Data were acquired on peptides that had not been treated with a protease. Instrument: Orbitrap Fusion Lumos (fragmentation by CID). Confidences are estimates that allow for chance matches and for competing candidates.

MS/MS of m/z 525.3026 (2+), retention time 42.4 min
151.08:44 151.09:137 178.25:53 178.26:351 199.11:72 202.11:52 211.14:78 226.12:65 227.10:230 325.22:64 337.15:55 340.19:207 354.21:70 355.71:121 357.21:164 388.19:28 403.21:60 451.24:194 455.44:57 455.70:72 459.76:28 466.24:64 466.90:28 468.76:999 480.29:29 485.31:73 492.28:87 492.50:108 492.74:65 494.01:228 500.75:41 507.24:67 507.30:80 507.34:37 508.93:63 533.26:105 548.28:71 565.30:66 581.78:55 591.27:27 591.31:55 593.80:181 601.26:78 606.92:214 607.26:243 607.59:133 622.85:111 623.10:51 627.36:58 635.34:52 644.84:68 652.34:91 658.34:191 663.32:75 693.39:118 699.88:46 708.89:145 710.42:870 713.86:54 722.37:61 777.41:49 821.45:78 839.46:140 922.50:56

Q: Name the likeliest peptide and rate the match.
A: IPEPQKPQL, probability 99%

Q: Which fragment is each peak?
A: internal-PE-CO = 199.11, b2 = 211.14, internal-PQ = 226.12, internal-PE = 227.10, b3 = 340.19, internal-PQK = 354.21, y6++ = 355.71, y3 = 357.21, b8-NH3++ = 451.24, b8++ = 459.76, y8++ = 468.76, y4 = 485.31, b5 = 565.30, b6 = 693.39, y6 = 710.42, y7-H2O = 821.45, y7 = 839.46

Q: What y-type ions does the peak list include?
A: y3, y4, y6, y7 and y8.

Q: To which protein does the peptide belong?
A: Tight junction protein 1 (TJP1, Q07157), residues 1326 to 1334.

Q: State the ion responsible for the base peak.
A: The peak at m/z 468.76 is assigned to y8++, which represents the last 8 residues (PEPQKPQL), charge 2+.

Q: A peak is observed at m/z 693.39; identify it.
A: The identity of the m/z 693.39 peak is b6: the first 6 residues (IPEPQK), charge 1+.